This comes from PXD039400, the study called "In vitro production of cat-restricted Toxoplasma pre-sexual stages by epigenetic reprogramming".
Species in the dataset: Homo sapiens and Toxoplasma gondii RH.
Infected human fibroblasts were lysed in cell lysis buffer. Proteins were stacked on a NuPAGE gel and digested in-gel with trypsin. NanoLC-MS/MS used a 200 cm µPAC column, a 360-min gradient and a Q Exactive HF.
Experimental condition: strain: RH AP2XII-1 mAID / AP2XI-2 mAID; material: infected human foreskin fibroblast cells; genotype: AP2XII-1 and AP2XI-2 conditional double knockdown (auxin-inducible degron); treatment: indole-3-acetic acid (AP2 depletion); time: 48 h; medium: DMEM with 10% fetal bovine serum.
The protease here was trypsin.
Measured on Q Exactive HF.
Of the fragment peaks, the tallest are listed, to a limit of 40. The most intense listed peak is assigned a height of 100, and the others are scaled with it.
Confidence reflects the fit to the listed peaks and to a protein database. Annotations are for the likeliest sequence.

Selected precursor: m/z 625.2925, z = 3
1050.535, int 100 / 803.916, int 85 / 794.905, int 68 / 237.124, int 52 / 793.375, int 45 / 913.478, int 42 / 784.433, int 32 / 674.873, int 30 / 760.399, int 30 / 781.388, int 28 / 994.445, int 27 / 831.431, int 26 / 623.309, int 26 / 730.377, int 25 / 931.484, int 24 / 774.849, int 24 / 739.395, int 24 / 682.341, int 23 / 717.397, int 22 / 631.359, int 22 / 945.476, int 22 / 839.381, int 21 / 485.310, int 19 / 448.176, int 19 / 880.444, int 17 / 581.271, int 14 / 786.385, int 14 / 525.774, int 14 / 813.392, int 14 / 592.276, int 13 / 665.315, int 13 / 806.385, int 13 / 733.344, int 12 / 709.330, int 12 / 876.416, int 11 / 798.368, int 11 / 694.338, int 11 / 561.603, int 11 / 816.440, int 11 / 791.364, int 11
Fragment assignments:
- y5, 581.271
- y14++, 774.849
- y7, 781.388
- y15++, 839.381
- y8, 880.444
- y9-CH4SO, 931.484
Sequences that fit:
1. VPEDETAHDVTVTM[Oxidation]SAR: 90%
Mods: oxidation on M14; Theoretical neutral mass: 1872.8524 Da; Mass error: +1.8 ppm; Share of listed intensity explained: 12%; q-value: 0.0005; Measured neutral mass: 1872.856 Da